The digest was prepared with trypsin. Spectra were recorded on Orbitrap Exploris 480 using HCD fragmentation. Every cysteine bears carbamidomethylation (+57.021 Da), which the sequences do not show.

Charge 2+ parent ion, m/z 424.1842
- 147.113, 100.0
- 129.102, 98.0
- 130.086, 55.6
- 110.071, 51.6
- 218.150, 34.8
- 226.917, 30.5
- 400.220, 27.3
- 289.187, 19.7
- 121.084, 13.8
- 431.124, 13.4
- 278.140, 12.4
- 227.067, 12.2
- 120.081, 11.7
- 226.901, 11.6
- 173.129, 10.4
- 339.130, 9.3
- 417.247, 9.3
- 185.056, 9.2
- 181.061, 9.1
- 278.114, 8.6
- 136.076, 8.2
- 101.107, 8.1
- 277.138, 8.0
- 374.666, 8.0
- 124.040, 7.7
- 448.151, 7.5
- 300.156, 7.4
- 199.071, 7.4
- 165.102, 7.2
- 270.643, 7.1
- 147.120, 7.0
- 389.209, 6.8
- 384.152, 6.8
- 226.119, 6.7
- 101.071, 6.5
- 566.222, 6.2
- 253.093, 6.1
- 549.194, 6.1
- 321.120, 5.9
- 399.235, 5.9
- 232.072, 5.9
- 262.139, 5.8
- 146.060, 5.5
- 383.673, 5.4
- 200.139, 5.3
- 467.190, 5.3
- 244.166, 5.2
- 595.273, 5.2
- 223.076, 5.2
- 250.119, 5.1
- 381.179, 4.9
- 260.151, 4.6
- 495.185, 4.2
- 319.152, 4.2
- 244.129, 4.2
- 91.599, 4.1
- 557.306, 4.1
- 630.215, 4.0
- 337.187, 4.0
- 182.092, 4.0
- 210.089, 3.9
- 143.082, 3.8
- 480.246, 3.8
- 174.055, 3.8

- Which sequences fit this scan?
  HDDVM(+31.99)AK
Confidence in the match: good, 90%
Not ruled out: nothing close

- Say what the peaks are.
  101.107,immonium K
110.071,immonium H
129.102,y(1)-H2O
130.086,y(1)-NH3
147.113,y(1)
200.139,y(2)-H2O
218.150,y(2)
253.093,b(2)
381.179,y(3)
467.190,b(4)
480.246,y(4)
595.273,y(5)
630.215,b(5)

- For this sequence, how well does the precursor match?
  The mass error is -0.4 ppm, as the calculated m/z is 424.1844.

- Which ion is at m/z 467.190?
  m/z 467.190 is identified as b(4), representing the first 4 residues (HDDV), charge 1+.